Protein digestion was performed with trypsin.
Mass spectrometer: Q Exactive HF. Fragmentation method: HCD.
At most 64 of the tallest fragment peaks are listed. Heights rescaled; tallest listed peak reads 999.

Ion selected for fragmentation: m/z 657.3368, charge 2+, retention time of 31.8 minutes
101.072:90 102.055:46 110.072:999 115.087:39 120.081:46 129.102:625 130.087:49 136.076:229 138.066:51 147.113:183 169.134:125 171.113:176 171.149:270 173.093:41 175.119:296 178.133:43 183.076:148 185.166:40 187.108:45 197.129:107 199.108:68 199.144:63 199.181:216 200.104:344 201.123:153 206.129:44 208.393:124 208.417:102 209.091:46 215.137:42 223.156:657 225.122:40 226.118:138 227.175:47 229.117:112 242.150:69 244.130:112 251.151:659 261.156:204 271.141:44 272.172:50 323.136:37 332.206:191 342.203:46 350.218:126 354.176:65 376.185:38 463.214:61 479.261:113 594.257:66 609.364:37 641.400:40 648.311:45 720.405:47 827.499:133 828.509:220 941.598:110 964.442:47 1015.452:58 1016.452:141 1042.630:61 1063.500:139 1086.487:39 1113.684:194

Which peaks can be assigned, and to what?
101.072 Imm-Q, 102.055 Imm-E, 110.072 Imm-H, 129.102 y1-H2O, 130.087 y1-NH3, 147.113 y1, 201.123 internal VE-CO, 223.156 a2, 229.117 internal VE, 242.150 internal LQ, 244.130 y2-NH3, 251.151 b2, 261.156 y2, 332.206 b3-H2O, 342.203 internal LVE, 350.218 b3, 376.185 y3, 463.214 y4, 479.261 b4, 594.257 y5, 720.405 b6, 964.442 y8, 1063.500 y9

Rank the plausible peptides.
HLVELQMSDNK (0.99)

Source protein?
Ribonuclease inhibitor (RNH1, A0ABI7W5Q9), residues 380 to 390.

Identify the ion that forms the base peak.
mz=110.072; ion=Imm-H; description=the immonium ion of histidine

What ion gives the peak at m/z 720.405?
m/z 720.405 is assigned as b6, that is, the first 6 residues (HLVELQ), charge 1+.

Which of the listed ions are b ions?
b2, b3, b4 and b6.